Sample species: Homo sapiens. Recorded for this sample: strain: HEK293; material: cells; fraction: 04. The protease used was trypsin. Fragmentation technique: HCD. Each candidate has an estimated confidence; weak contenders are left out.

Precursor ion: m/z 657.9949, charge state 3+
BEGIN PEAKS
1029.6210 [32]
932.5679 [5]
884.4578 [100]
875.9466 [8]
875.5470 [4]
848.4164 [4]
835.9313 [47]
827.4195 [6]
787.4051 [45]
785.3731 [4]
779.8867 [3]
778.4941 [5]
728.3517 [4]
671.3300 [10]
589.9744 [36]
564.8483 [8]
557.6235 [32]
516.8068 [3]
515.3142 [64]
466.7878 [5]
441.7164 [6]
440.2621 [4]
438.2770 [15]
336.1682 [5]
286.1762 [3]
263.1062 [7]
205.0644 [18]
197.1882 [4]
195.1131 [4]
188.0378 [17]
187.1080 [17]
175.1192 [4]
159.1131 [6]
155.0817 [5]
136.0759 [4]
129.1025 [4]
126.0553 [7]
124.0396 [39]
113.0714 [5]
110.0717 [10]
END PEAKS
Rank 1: GM[Oxidation]PPPLRGGPGGPGGPGGPMGR, fairly confident
PTMs: oxidation on M2 | Elemental formula: C83H134N28O24S2 | Calculated monoisotopic mass: 1970.9567 Da | Explained intensity: 55% | Backbone bonds with an ion: 8 of 21 | Protein: RNA-binding protein EWS (EWSR1, Q01844) | Species: Homo sapiens
Marked peaks:
m/z 175.1192: y1+ +R
m/z 671.3300: y7+
m/z 336.1682: y7++
m/z 728.3517: y8+ +G
m/z 785.3731: y9+ +G
m/z 441.7164: y10++ +P
m/z 787.4051: y18++
m/z 835.9313: y19++ +P
m/z 557.6235: y19+++
m/z 884.4578: y20++ +P
m/z 589.9744: y20+++
m/z 205.0644: b2+ +GM[Oxidation]
m/z 827.4195: y19-NH3++
m/z 875.9466: y20-NH3++
m/z 155.0817: int(GP)
m/z 195.1131: int(PP)